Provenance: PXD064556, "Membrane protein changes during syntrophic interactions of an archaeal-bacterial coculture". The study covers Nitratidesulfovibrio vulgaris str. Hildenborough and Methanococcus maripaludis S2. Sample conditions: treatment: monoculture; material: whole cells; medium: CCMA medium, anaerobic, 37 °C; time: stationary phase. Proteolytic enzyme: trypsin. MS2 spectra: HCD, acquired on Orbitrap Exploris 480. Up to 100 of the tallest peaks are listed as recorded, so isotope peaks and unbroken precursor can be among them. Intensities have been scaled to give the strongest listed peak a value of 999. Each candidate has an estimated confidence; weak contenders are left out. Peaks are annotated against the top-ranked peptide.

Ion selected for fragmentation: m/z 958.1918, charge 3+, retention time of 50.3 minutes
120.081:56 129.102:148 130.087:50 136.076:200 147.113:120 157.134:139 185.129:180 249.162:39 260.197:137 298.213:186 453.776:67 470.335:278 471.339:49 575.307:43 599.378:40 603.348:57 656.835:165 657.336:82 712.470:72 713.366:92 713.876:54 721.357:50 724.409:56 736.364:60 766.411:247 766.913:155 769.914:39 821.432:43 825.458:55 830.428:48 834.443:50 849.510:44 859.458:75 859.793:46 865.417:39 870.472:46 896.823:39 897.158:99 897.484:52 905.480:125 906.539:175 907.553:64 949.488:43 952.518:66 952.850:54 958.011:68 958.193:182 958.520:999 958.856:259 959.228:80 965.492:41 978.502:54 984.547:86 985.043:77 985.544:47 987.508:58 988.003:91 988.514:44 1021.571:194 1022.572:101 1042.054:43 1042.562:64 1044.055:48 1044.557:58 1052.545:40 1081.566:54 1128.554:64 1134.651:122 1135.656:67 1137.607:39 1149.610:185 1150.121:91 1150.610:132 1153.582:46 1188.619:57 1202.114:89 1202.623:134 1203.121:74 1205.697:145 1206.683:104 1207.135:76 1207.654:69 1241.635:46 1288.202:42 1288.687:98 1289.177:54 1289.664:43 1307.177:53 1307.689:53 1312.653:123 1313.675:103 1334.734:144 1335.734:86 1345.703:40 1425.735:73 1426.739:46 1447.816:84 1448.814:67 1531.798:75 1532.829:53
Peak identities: y1 (147.113) | y2 (260.197) | y4 (470.335) | y5 (599.378) | y6 (712.470) | y7 (849.510) | y8 (906.539) | y8^2+ (453.776) | y9 (1021.571) | y10 (1134.651) | y11 (1205.697) | y11^2+ (603.348) | y12 (1334.734) | y13 (1447.816) | y13^2+ (724.409) | y17^2+ (984.547) | y18^2+ (1042.054) | y22^2+ (1288.202) | b2 (185.129) | b3 (298.213) | b8 (905.480) | b10 (1149.610) | b10^2+ (575.307) | b11 (1312.653) | b11^2+ (656.835) | b12 (1425.735) | b12^2+ (713.366) | b13^2+ (769.914) | b14^2+ (834.443) | b20^2+ (1137.607) | b21^2+ (1202.114) | b23^2+ (1307.177) | y1-H2O (129.102) | y1-NH3 (130.087) | b22-H2O^2+ (1241.635) | a2 (157.134) | precursor-NH3^3+ (952.518) | precursor^3+ (958.193) | imm(F) (120.081) | imm(Y) (136.076) | y4 M+1 (471.339) | b11^2+ M+1 (657.336) | precursor-NH3^3+ M+1 (952.850) | y17^2+ M+1 (985.043) | y17^2+ M+2 (985.544) | y9 M+1 (1022.572) | y18^2+ M+1 (1042.562) | y10 M+1 (1135.656) | b10 M+1 (1150.610) | b21^2+ M+1 (1202.623) | b21^2+ M+2 (1203.121) | b23^2+ M+1 (1307.689) | y12 M+1 (1335.734) | b12 M+1 (1426.739) | y13 M+1 (1448.814)
Suggested sequence: AILYNSKDPFYILEALDGHLEPILK (99%)
Elemental formula: C136H210N30O38
Calculated mass: 2871.5422 Da
Error: +3.9 ppm
Bonds covered: 18 of 24
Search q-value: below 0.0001
Protein match: HEAT repeat protein (MMP1033, Q6LYF8)
Location: 456-480
Protein's organism: Methanococcus maripaludis
Precursor neutral mass: 2871.554 Da